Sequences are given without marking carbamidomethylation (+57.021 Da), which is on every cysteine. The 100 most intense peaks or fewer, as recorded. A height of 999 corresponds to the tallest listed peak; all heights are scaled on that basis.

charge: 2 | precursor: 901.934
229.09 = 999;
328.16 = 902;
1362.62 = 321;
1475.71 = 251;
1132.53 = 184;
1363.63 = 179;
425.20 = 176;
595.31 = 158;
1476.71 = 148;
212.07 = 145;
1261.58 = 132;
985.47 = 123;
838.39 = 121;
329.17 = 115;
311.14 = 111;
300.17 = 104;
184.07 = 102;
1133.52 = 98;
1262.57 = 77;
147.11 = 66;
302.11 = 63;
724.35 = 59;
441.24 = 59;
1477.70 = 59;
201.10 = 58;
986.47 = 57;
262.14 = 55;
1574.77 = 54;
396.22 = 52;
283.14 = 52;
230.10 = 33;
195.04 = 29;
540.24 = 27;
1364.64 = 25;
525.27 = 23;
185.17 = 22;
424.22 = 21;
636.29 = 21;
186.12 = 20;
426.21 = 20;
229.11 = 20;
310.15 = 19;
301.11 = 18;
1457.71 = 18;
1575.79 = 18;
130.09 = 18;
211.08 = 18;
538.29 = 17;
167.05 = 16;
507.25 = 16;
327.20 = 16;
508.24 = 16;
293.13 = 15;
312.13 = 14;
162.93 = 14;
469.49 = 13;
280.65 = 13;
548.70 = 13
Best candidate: NNVLTEFFNEGIYDK
Match probability: 99%
Mods: none
Molecular formula: C82H119N19O27
Theoretical neutral mass: 1801.8523 Da
Explained intensity: 89%
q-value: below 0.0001
From protein: Threonine synthase (BSQ49_00340, A0A3S6QLX5)
Location: 296-310
Neutral mass: 1801.853 Da
Stretches of unproven order: none
What each peak is: y1-17 (130.09); y1 (147.11); a2 (201.10); b2-18 (211.08); b2-17 (212.07); b2 (229.09); b2 iso1 (230.10); y2 (262.14); a3 (300.17); int NEG (301.11); b3-18 (310.15); b3-17 (311.14); int NVL (327.20); b3 (328.16); b3 iso1 (329.17); b4-17 (424.22); y3 (425.20); y3 iso1 (426.21); b4 (441.24); b5-17 (525.27); y4 (538.29); y5 (595.31); y6 (724.35); y7 (838.39); y8 (985.47); y8 iso1 (986.47); y9 (1132.53); y9 iso1 (1133.52); y10 (1261.58); y10 iso1 (1262.57); y11 (1362.62); y11 iso1 (1363.63); y11 iso2 (1364.64); y12-18 (1457.71); y12 (1475.71); y12 iso1 (1476.71); y13 (1574.77)

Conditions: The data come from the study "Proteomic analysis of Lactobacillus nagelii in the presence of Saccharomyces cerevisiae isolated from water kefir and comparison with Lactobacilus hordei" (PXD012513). Conditions of this sample: organism: Liquorilactobacillus hordei; strain: TMW 1.1822; material: whole culture cells; treatment: none (single culture); time: 10 hour; medium: water kefir medium. Protease for the digest: trypsin. Precursors were fragmented using HCD; instrument: Q Exactive HF.